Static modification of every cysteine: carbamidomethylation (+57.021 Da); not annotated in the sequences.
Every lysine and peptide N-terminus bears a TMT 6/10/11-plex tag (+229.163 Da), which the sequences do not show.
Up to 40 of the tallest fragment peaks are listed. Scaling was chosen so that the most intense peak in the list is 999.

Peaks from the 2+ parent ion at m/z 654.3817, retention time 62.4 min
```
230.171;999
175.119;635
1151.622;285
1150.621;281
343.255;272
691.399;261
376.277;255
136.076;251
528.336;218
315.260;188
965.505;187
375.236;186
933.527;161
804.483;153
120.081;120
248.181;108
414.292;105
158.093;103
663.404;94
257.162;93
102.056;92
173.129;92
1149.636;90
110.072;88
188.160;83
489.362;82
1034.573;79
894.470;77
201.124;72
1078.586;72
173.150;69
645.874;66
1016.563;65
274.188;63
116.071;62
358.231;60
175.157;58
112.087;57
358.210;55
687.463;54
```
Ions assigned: 175.119 = y_1 +R; 274.188 = y_2 +V; 375.236 = y_3 +T; 894.470 = y_7; 965.505 = y_8 +A; 343.255 = b_1 +L; 414.292 = b_2 +A; 528.336 = b_3 +N; 691.399 = b_4 +Y; 804.483 = b_5 +L; 933.527 = b_6 +E; 1034.573 = b_7 +T; 158.093 = y_1-NH3; 257.162 = y_2-NH3; 358.210 = y_3-NH3; 1016.563 = b_7-H2O; 315.260 = a_1; 663.404 = a_4; 645.874 = precursor-NH3 2+; 173.129 = TV-CO internal; 201.124 = TV internal; 102.056 = E immonium; 112.087 = R-NH3 immonium; 136.076 = Y immonium; 230.171 = cleaved tag
ID: LANYLETVR
Confidence: confident
Modifications: only the fixed ones
Chemical formula: C56[13C]4H99N14[15N]O17
Precursor error: +3.1 ppm
Explained intensity: 72%
Bonds covered: 8 of 8
Precursor neutral mass: 1306.749 Da
Residues whose order the peaks leave open: none

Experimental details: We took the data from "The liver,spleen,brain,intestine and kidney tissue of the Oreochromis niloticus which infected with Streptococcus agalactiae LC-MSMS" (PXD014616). Species sampled: Oreochromis niloticus niloticus. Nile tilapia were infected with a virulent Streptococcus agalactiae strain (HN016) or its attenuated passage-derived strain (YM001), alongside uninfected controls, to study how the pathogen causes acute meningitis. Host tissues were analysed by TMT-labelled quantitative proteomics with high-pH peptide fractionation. Conditions of this sample: fraction: 5. Digestion was done with trypsin. Instrument used: Q Exactive. Fragmentation used: HCD.